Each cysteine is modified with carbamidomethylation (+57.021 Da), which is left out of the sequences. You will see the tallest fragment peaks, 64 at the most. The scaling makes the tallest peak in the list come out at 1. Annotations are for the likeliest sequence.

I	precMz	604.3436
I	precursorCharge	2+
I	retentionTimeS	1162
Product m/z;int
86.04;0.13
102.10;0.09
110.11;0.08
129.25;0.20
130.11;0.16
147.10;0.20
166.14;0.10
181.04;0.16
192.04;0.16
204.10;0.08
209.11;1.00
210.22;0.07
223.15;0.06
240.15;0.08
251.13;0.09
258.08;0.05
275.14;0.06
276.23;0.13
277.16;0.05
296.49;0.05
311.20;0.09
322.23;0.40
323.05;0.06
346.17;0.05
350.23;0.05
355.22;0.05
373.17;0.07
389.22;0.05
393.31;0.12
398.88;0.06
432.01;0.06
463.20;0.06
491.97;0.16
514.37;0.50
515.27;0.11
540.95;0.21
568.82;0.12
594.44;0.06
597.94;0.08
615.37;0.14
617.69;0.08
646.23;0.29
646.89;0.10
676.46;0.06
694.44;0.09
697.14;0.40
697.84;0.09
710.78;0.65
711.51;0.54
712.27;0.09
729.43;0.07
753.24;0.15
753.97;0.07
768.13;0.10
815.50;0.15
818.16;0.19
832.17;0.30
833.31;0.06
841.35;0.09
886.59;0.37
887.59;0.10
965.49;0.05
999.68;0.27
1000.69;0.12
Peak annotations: 147.10 y(1), 204.10 y(2), 275.14 y(3), 346.17 y(4), 514.37 y(6), 615.37 y(7), 815.50 y(9), 886.59 y(10), 999.68 y(11), 568.82 y(12)^2+, 209.11 b(2), 322.23 b(3), 393.31 b(4), 694.44 b(7), 676.46 b(7)-H2O, 181.04 a(2), 86.04 imm. L/I, 110.11 imm. H, 515.27 y(6) iso1, 887.59 y(10) iso1, 1000.69 y(11) iso1
Rank 1: AHIASLTPAAAGK (secure)
PTMs: none
Monoisotopic mass: 1206.6721 Da
Intensity explained: 43%
Protein's organism: Toxoplasma gondii
Residues whose order the peaks leave open: S5-L6, P8-A9

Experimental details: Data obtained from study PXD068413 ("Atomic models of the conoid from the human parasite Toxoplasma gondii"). Source organism: Toxoplasma gondii. Digestion protease: trypsin. Instrument | Orbitrap Eclipse. Low-resolution MS/MS; allow 0.5 m/z on fragment masses.